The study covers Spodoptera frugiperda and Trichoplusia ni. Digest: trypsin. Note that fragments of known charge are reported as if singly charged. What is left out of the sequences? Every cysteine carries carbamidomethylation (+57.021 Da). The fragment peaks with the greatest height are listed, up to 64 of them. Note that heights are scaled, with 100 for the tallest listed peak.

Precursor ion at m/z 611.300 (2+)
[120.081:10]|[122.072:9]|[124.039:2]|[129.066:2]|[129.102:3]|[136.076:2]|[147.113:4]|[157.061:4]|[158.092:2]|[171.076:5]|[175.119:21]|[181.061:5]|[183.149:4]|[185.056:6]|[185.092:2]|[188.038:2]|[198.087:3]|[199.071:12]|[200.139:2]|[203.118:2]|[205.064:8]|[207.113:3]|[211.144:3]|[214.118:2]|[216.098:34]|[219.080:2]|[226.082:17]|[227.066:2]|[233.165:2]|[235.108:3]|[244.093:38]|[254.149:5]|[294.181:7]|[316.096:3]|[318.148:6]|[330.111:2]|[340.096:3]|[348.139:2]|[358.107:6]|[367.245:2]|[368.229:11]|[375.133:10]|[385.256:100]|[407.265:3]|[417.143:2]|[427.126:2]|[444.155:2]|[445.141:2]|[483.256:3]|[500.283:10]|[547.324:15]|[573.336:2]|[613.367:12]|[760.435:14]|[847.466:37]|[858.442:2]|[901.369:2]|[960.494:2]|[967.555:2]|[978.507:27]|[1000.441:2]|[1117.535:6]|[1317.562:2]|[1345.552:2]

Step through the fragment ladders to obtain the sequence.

Taking the precursor at m/z 611.300 with its charge of 2+, we get a neutral mass of 1220.585 Da.

y ladder, read from the C-terminal end, beginning with water plus a proton (19.018):
y1 175.119: +156.101 = R
y3 385.256: +210.137 = a gap that may be L/I + P (this step gives no order)
y4 500.283: +115.027 = D
y5 613.367: +113.084 = L/I
y6 760.435: +147.068 = F
y7 847.466: +87.031 = S
y8 978.507: +131.041 = M
From the final y ion to the full peptide (MH+): 243.09 = a gap that may be D + Q, or E + N, or G + W (this step gives no order)

In the b series, reading runs from the N-terminus and begins at a proton (1.007):
b2 244.093: +243.086 = a gap that may be D + Q, or E + N, or G + W (this step gives no order)
b3 375.133: +131.040 = M

From these steps alone: <243.086>MSFLD<210.137>R. Each L may be isoleucine.

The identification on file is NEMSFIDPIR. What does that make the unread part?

The gap of 243.086 is NE, calculated 243.086.
The gap of 210.137 is PI, calculated 210.137.
Its calculated mass is 1220.586 Da, and the precursor gives 1220.585.

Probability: 99%
Fragment ions:
immonium F: 120.08
y1-17: 158.09
y1: 175.12
int PI-28: 183.15
int SF-28: 207.11
int PI: 211.14
a2: 216.10
int MS: 219.08
b2-18: 226.08
b2-17: 227.07
int SF: 235.11
b2: 244.09
b3-17: 358.11
y3-18: 367.25
y3-17: 368.23
b3: 375.13
y3: 385.26
b4-18: 444.16
b4-17: 445.14
y4-17: 483.26
y4: 500.28
y5: 613.37
y6: 760.44
y7: 847.47
y8-18: 960.49
y8: 978.51